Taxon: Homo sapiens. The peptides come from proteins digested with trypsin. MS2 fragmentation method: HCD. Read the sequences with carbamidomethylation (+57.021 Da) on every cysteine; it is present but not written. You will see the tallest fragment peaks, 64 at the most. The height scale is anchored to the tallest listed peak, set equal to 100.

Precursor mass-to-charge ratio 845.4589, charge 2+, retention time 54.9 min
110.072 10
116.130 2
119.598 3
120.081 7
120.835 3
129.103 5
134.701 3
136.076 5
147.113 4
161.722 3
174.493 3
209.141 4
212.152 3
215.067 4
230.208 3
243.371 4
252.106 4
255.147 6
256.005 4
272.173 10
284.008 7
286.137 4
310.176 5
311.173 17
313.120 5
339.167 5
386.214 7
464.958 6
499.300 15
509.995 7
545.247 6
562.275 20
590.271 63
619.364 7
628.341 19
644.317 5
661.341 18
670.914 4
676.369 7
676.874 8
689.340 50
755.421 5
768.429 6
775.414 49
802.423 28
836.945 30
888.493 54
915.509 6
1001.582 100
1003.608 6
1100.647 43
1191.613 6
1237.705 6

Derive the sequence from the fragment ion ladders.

A precursor at m/z 845.4589 with charge 2+ means a neutral mass of 1688.903 Da.

Stepping through the y ions from the C-terminus, beginning from water plus a proton (19.018):
y2 272.173: +253.155 = a gap that may be P + R (this step gives no order)
y3 386.214: +114.041 = N
y4 499.300: +113.086 = L/I
y5 628.341: +129.041 = E
y6 775.414: +147.073 = F
y7 888.493: +113.079 = L/I
y8 1001.582: +113.089 = L/I
y9 1100.647: +99.065 = V
y10 1237.705: +137.058 = H
MH+ minus the last y ion: 452.21 = a gap of unknown composition

b series (read from the N-terminus; start 1.007, a proton):
b(n) 339.167: +338.160 = a gap of unknown composition
b(n) 590.271: +251.104 = a gap that may be H + N (this step gives no order)
b(n) 689.340: +99.069 = V
b(n) 802.423: +113.083 = L/I
b(n) 915.509: +113.086 = L/I
b(n) 1191.613: +276.104 = a gap that may be E + F (this step gives no order)

The complement of y 1237.705 lies 114.05 from b 339.167: N

Putting the steps together: <gap 338.160>NHVLLFELN<gap 253.155>. This is not a full sequence. Leu and Ile weigh the same, so both are written L.

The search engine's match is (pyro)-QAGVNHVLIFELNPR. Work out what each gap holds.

The gap of 338.160 is (pyro)-QAGV, calculated 338.159.
The gap of 253.155 is PR, calculated 253.154.
The peptide's calculated mass is 1688.900 Da.

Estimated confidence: very high
Peak identities:
m/z 272.17: y2
m/z 386.21: y3
m/z 499.30: y4
m/z 628.34: y5
m/z 775.41: y6
m/z 888.49: y7
m/z 1001.58: y8
m/z 1100.65: y9
m/z 1237.71: y10
m/z 619.36: y10^2
m/z 676.37: y11^2
m/z 339.17: b4
m/z 590.27: b6
m/z 689.34: b7
m/z 802.42: b8
m/z 915.51: b9
m/z 1191.61: b11
m/z 255.15: y2-NH3
m/z 311.17: a4
m/z 562.28: a6
m/z 661.34: a7
m/z 836.95: p-NH3^2
m/z 110.07: imm(H)
m/z 120.08: imm(F)
m/z 676.87: y11^2 isotope